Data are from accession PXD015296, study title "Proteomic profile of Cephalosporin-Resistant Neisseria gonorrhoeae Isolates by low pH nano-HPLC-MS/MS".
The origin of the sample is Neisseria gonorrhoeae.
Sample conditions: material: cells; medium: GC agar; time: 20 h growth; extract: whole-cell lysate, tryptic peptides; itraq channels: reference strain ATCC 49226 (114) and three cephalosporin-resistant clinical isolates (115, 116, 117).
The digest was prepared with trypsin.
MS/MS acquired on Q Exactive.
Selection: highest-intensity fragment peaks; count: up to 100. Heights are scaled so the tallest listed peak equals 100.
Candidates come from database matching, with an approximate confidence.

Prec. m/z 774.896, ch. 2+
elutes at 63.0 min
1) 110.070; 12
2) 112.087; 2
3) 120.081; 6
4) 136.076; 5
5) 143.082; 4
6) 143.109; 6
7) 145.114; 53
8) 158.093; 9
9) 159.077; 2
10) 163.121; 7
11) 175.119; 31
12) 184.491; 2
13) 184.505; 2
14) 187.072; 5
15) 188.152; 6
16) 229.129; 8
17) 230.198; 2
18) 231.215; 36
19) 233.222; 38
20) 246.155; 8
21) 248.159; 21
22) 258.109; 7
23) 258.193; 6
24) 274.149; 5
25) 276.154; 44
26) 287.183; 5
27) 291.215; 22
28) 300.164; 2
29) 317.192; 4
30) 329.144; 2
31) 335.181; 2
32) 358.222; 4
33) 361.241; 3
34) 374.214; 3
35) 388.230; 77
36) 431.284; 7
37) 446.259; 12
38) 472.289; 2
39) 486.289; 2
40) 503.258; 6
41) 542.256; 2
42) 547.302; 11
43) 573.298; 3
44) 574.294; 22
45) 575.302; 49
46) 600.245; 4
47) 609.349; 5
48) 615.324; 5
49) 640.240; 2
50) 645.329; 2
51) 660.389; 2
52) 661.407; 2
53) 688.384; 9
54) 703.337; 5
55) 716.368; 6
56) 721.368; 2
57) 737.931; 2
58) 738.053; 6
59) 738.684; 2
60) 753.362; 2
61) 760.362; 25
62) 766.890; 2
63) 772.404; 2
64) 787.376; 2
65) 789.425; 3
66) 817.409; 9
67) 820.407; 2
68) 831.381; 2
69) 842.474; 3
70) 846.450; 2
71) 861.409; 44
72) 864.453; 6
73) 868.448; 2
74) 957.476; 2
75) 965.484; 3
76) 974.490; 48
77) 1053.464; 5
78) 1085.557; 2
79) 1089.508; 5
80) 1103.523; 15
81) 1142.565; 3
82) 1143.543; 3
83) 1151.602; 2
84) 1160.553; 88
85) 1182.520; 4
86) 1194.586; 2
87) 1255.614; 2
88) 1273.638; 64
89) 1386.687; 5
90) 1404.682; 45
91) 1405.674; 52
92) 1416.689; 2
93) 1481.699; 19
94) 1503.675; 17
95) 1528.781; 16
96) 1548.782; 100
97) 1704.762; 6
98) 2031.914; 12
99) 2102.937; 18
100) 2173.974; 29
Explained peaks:
112.087 imm. R-NH3
143.082 int(AA)
158.093 y1-NH3
159.077 int(TG)
175.119 y1
187.072 int(GE)
229.129 y2-NH3
246.155 y2
248.159 a1
258.109 int(GEA)
276.154 b1
300.164 y3-NH3
317.192 y3
329.144 int(ADAA)
361.241 a2
388.230 y4
446.259 b3
503.258 y5
547.302 a4
574.294 y6
575.302 b4
660.389 a5
688.384 b5
703.337 y7
760.362 y8
789.425 b6
846.450 b7
861.409 y9
957.476 b8-H2O
974.490 y10
1103.523 y11
1143.543 b10-H2O
1160.553 y12
1255.614 y13-H2O
1273.638 y13
1548.782 precursor
Putative peptide: [+144.1021]-MIGELTGEADAAAR
P(correct): 0.99
Modified residues: an iTRAQ 4-plex tag on the N-terminus
Calculated mass: 1547.7735 Da
Bond coverage: 13 of 13
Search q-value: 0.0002
Residues whose order the peaks leave open: none